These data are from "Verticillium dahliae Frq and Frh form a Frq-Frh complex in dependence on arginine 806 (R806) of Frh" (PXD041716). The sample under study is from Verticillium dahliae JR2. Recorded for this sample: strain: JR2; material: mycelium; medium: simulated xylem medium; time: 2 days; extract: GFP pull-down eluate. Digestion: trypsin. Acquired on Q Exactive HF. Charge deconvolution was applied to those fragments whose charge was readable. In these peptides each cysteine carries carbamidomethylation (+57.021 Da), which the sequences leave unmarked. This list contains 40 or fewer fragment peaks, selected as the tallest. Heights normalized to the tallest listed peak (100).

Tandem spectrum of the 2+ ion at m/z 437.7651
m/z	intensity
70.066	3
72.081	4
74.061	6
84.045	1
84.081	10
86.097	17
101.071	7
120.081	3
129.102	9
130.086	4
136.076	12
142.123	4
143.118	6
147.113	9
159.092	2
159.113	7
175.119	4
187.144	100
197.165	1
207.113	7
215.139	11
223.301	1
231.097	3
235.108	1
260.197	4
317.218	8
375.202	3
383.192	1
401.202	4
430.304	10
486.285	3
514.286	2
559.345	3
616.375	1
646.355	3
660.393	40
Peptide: TITELGLK (99%)
Backbone bonds with an ion: 6 of 7; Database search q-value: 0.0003; Protein match: alanine--glyoxylate transaminase (BJF96_g6233, A0A2J8C0Q0); Location: 329-336; Organism: Verticillium dahliae; Measured neutral mass: 873.516 Da; Order not fixed by the main ion series: T1-I2
Peak assignments: a1 (74.06); immonium E-H2O (84.05); immonium K-NH3 (84.08); immonium L/I (86.10); y1-H2O (129.10); y1-NH3 (130.09); y1 (147.11); a2 (187.14); b2 (215.14); internal TE (231.10); y2 (260.20); y3 (317.22); internal TELG (401.20); y4 (430.30); y5 (559.35); y6 (660.39)